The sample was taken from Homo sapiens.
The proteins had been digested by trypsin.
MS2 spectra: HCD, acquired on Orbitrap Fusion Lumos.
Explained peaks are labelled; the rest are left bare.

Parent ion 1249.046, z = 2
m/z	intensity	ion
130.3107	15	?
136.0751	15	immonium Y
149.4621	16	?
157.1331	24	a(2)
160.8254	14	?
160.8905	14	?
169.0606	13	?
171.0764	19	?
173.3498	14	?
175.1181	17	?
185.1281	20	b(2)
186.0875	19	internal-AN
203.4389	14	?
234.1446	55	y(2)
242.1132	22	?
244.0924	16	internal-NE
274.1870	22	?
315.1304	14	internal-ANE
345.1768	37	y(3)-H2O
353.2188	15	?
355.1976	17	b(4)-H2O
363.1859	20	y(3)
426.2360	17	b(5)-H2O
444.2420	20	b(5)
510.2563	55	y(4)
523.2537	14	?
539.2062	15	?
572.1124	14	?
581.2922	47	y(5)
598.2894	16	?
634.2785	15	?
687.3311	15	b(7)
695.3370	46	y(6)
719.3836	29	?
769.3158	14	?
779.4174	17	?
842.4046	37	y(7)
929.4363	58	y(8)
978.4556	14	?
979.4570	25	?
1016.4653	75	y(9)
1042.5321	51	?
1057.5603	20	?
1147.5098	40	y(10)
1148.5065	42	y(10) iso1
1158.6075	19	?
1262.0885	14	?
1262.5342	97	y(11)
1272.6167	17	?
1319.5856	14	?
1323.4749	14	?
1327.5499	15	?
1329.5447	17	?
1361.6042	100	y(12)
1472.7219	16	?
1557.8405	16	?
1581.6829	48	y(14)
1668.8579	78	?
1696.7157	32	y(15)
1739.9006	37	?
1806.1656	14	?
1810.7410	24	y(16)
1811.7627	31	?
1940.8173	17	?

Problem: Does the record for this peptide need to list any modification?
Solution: No modifications to list.

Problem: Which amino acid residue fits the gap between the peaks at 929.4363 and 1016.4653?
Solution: The separation is 87.0290, consistent with serine (S) at residue mass 87.0320.

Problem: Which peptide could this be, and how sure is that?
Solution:
  ALSTANENDGYVDMSSFNAFESK (confidence 99%)

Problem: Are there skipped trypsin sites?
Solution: Missed cleavages: none.

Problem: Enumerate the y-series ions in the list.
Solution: y2, y3, y4, y5, y6, y7, y8, y9, y10, y11, y12, y14, y15 and y16.

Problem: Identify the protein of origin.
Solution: FYVE, RhoGEF and PH domain-containing protein 5 (FGD5, Q6ZNL6), residues 810 to 832.

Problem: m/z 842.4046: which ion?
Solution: m/z 842.4046: y(7), the last 7 residues (FNAFESK), charge 1+.